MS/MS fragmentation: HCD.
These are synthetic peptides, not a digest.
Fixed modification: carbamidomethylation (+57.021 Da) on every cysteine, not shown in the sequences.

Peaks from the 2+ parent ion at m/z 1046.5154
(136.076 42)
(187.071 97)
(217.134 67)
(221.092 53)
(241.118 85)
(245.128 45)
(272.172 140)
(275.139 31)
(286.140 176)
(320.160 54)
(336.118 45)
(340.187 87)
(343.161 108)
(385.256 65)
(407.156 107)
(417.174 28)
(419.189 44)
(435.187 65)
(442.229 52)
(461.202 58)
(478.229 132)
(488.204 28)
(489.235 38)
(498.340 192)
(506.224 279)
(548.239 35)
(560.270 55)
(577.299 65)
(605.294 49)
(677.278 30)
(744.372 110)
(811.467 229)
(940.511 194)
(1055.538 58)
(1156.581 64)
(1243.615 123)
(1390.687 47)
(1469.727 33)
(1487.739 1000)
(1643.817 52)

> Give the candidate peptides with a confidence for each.
DAVYGVPFSTDEPTDIIPR [firm, 99%]

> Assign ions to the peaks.
272.172 y2; 385.256 y3; 498.340 y4; 811.467 y7; 940.511 y8; 1055.538 y9; 1156.581 y10; 1243.615 y11; 1390.687 y12; 1487.739 y13; 744.372 y13++; 1643.817 y15; 187.071 b2; 286.140 b3; 506.224 b5; 605.294 b6; 1469.727 y13-H2O; 478.229 a5; 577.299 a6; 217.134 int PF-CO; 221.092 int YG; 245.128 int PF; 320.160 int VYG; 548.239 int PFSTD; 677.278 int PFSTDE; 136.076 imm(Y)

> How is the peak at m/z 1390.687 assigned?
mz=1390.687; ion=y12; description=the last 12 residues (FSTDEPTDIIPR), charge 1+